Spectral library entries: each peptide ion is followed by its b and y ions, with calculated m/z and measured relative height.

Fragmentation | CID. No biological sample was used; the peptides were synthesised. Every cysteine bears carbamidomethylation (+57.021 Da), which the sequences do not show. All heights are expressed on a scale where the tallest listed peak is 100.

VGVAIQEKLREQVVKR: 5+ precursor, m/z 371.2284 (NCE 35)
157.097 6 b2
175.119 1 y1
251.179 1 y4^2+
256.166 1 b3
303.214 1 y2
315.208 1 y5^2+
327.203 1 b4
343.217 1 y8^3+
365.561 1 b10^3+
385.916 1 y9^3+
402.282 1 y3
413.245 1 b8^2+
428.930 3 y10^3+
451.261 1 b12^3+
457.780 1 y7^2+
471.616 5 y11^3+
484.284 1 b13^3+
501.351 1 y4
509.311 16 y12^3+
514.322 1 y8^2+
532.990 100 y13^3+
578.370 1 y9^2+
612.359 1 b11^2+
629.409 1 y5
642.891 1 y10^2+
676.388 1 b12^2+
697.388 1 b7
706.920 1 y11^2+
758.452 1 y6
825.483 1 b8

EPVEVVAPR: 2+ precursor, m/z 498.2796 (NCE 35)
175.119 5 y1
221.642 1 y4^2+
227.103 1 b2
271.176 4 y5^2+
272.172 35 y2
326.171 1 b3
335.698 1 y6^2+
343.209 100 y3
385.232 15 y7^2+
433.758 1 y8^2+
442.277 81 y4
455.214 2 b4
541.346 31 y5
554.282 2 b5
653.350 2 b6
670.388 11 y6
724.388 1 b7
769.457 3 y7
821.440 1 b8
866.509 1 y8

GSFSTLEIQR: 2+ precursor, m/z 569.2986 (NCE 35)
175.119 11 y1
292.129 5 b3
303.178 40 y2
379.161 14 b4
380.222 3 y6^2+
416.262 46 y3
423.738 2 y7^2+
480.209 18 b5
497.272 50 y8^2+
545.304 100 y4
593.293 30 b6
658.388 74 y5
722.336 23 b7
759.436 48 y6
835.420 33 b8
846.468 45 y7
963.478 28 b9
993.536 2 y8

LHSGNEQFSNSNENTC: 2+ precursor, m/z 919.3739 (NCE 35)
280.096 10 y2
338.182 1 b3
394.139 13 y3
395.204 3 b4
457.212 1 b8^2+
500.728 1 b9^2+
509.247 6 b5
523.182 4 y4
557.749 1 b10^2+
601.265 1 b11^2+
637.225 9 y5
638.289 22 b6
658.287 1 b12^2+
722.808 7 b13^2+
724.257 17 y6
766.348 50 b7
779.829 20 b14^2+
830.353 100 b15^2+
838.300 15 y7
862.832 1 y15^2+
913.416 6 b8
925.332 2 y8
1000.448 28 b9
1072.400 32 y9
1114.491 46 b10
1200.459 12 y10
1201.523 30 b11
1315.566 26 b12
1329.501 4 y11
1444.609 52 b13
1500.566 2 y13
1558.652 30 b14
1587.598 4 y14
1659.699 4 b15
1724.656 1 y15

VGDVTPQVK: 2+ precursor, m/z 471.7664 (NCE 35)
147.113 4 y1
157.097 8 b2
246.181 7 y2
272.124 40 b3
286.674 1 y5^2+
336.208 1 y6^2+
371.193 39 b4
374.240 4 y3
393.721 5 y7^2+
422.232 3 y8^2+
569.293 1 b6
572.340 100 y5
671.409 28 y6
697.352 2 b7
786.436 41 y7
796.420 13 b8
843.457 27 y8

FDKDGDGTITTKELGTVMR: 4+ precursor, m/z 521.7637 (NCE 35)
175.119 3 y1
203.118 2 y3^2+
253.616 3 b4^2+
253.641 3 y4^2+
263.103 5 b2
282.127 3 b5^2+
282.152 3 y5^2+
306.159 8 y2
338.694 2 y6^2+
339.640 4 b6^2+
345.527 1 y9^3+
379.210 5 y10^3+
391.198 3 b3
403.215 2 y7^2+
405.228 15 y3
416.904 18 y11^3+
418.675 12 b8^2+
450.587 3 y12^3+
467.263 12 y8^2+
469.594 7 y13^3+
470.225 6 b13^3+
475.217 31 b9^2+
506.225 29 b4
506.276 29 y4
517.787 1 y9^2+
563.246 15 b5
563.297 15 y5
565.286 4 y16^3+
568.311 100 y10^2+
576.264 4 b11^2+
593.632 3 b17^3+
607.984 6 y17^3+
624.853 40 y11^2+
637.312 12 b18^3+
640.312 9 b12^2+
646.326 6 y18^3+
675.376 2 y12^2+
676.381 7 y6
678.273 6 b6
703.887 3 y13^2+
704.833 18 b13^2+
735.294 4 b7
761.375 7 b14^2+
761.401 7 y14^2+
789.886 7 b15^2+
789.911 7 y15^2+
805.424 5 y7
836.342 21 b8
840.410 5 b16^2+
847.425 1 y16^2+
889.944 1 b17^2+
949.426 2 b9
1050.474 1 b10
1151.521 1 b11

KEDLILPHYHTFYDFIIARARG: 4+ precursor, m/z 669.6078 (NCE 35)
187.090 1 b3^2+
215.138 1 y6^3+
230.143 1 y4^2+
232.140 1 y2
252.833 1 y7^3+
258.145 4 b2
300.174 1 b5^2+
303.178 1 y3
316.183 1 b8^3+
322.204 1 y6^2+
340.198 3 y9^3+
370.538 1 b9^3+
373.172 8 b3
394.552 1 y10^3+
405.242 1 b7^2+
416.224 1 b10^3+
443.575 4 y11^3+
452.280 76 y8^2+
473.771 9 b8^2+
477.258 2 y12^3+
486.256 5 b4
509.793 2 y9^2+
522.944 11 y13^3+
530.316 2 y5
553.284 4 b13^3+
555.303 10 b9^2+
577.298 10 y14^3+
591.325 11 y10^2+
591.626 11 b14^3+
599.340 9 b5
622.985 29 y15^3+
623.833 21 b10^2+
643.400 7 y6
655.336 24 y16^3+
664.859 1 y11^2+
674.356 1 b11^2+
678.344 1 b16^3+
693.030 37 y17^3+
712.424 14 b6
715.383 48 y12^2+
730.725 21 y18^3+
739.717 4 b18^3+
747.891 2 b12^2+
756.484 2 y7
783.912 82 y13^2+
791.751 2 b19^3+
806.762 51 y20^3+
809.477 8 b7
815.430 2 b20^3+
829.422 3 b13^2+
849.776 100 y21^3+
865.444 57 y14^2+
867.464 6 b21^3+
886.936 26 b14^2+
903.552 8 y8
933.974 13 y15^2+
946.536 13 b8
960.470 5 b15^2+
982.500 99 y16^2+
1017.012 1 b16^2+
1018.579 1 y9
1039.042 20 y17^2+
1073.554 1 b17^2+
1095.584 4 y18^2+
1109.599 4 b9
1181.643 1 y10
1209.640 1 y20^2+
1222.642 1 b20^2+
1246.658 1 b10
1300.692 1 b21^2+
1328.711 1 y11
1429.759 1 y12
1566.818 1 y13

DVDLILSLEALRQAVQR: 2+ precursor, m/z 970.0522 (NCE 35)
303.178 1 y2
330.130 7 b3
402.246 1 y3
443.214 5 b4
471.286 6 y8^2+
473.283 2 y4
535.807 1 y9^2+
556.298 5 b5
592.349 1 y10^2+
601.342 8 y5
635.865 2 y11^2+
669.382 2 b6
692.407 4 y12^2+
733.914 1 b13^2+
748.949 3 y13^2+
756.414 2 b7
757.443 2 y6
769.433 1 b14^2+
805.491 100 y14^2+
818.967 1 b15^2+
863.005 4 y15^2+
869.498 1 b8
870.527 1 y7
912.539 71 y16^2+
941.564 6 y8
998.540 1 b9
1069.578 2 b10
1070.607 1 y9
1182.662 1 b11
1183.691 1 y10
1270.723 1 y11
1338.763 5 b12
1383.807 1 y12
1466.821 1 b13
1496.891 1 y13
1537.858 2 b14
1609.975 1 y14
1636.927 3 b15
1764.985 5 b16

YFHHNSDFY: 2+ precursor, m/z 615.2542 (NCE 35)
182.081 2 y1
293.132 1 b4^2+
311.139 2 b2
329.150 9 y2
350.154 1 b5^2+
393.670 1 b6^2+
444.177 1 y3
448.198 2 b3
451.183 20 b7^2+
460.188 2 y7^2+
524.717 100 b8^2+
531.209 1 y4
533.722 3 y8^2+
585.257 3 b4
645.251 1 y5
699.300 3 b5
782.310 3 y6
786.332 3 b6
901.359 20 b7
919.369 7 y7
1048.427 9 b8
1066.438 1 y8

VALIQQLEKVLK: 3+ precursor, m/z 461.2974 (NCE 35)
147.113 1 y1
171.113 14 b2
180.136 1 y3^2+
244.184 1 y4^2+
260.197 1 y2
284.197 4 b3
308.705 1 y5^2+
359.265 1 y3
365.247 1 y6^2+
397.281 2 b4
429.276 2 y7^2+
487.360 1 y4
493.306 7 y8^2+
512.313 1 b9^2+
525.340 1 b5
549.848 32 y9^2+
561.848 1 b10^2+
606.390 100 y10^2+
616.403 1 y5
618.390 1 b11^2+
641.908 25 y11^2+
653.398 1 b6
729.487 1 y6
766.482 1 b7
857.545 1 y7
895.525 1 b8
985.604 1 y8
1023.620 1 b9
1122.688 1 b10